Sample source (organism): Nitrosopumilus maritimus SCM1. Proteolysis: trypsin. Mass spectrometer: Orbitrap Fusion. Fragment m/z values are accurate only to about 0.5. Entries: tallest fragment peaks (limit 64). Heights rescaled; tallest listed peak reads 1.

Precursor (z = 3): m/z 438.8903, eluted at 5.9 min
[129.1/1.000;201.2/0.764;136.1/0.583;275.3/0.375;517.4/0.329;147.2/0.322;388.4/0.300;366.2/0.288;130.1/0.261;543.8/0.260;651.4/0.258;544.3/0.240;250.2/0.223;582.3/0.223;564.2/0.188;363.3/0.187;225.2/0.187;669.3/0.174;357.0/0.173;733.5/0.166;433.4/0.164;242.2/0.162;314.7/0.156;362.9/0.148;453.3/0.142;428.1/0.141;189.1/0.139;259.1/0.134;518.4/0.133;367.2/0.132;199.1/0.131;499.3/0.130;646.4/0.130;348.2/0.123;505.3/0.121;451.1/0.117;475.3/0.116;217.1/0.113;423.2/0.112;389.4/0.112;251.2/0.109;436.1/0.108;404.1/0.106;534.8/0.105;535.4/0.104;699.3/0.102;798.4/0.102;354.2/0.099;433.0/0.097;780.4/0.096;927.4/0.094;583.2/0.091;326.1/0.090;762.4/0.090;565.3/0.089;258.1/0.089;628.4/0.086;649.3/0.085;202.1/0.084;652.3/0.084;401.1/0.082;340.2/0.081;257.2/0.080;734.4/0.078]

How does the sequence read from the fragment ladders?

The 3+ precursor at m/z 438.8903 corresponds to a neutral mass of 1313.649 Da.

We read the y series from the C-terminus, starting from water plus a proton (19.018):
y1 147.2: +128.2 = K/Q
y2 275.3: +128.1 = K/Q
y3 388.4: +113.1 = L/I
y4 517.4: +129.0 = E
y5 646.4: +129.0 = E
y6 733.5: +87.1 = S
Last y -> MH+ (whole peptide): 581.2 = a gap, left open

b ions: N-terminus first, starting mass one proton (1.007):
b? 366.2: +365.2 = a gap, left open
b? 453.3: +87.1 = S
b? 582.3: +129.0 = E
b? 669.3: +87.0 = S
b? 798.4: +129.1 = E
b? 927.4: +129.0 = E
From the final b ion to the whole peptide (MH+ minus water): 369.2 = a gap, left open

Combined: [365.2]SESEEL(K/Q)(K/Q). These steps give only the mass of each gap. L is written for L/I.

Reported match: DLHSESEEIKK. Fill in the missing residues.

365.2: DLH, 365.170 by calculation
The peptide's calculated mass is 1313.646 Da.

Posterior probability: 99%
Assigned peaks: 129.1 -> y1-H2O, 147.2 -> y1, 201.2 -> a2, 257.2 -> y2-H2O, 275.3 -> y2, 348.2 -> b3-H2O, 366.2 -> b3, 388.4 -> y3, 389.4 -> y3 iso1, 433.0 -> precursor-H2O³⁺, 453.3 -> b4, 475.3 -> y8²⁺, 499.3 -> y4-H2O, 517.4 -> y4, 518.4 -> y4 iso1, 543.8 -> y9²⁺, 564.2 -> b5-H2O, 565.3 -> b5-H2O iso1, 582.3 -> b5, 583.2 -> b5 iso1, 646.4 -> y5, 651.4 -> b6-H2O, 652.3 -> b6-H2O iso1, 669.3 -> b6, 733.5 -> y6, 734.4 -> y6 iso1, 780.4 -> b7-H2O, 798.4 -> b7, 927.4 -> b8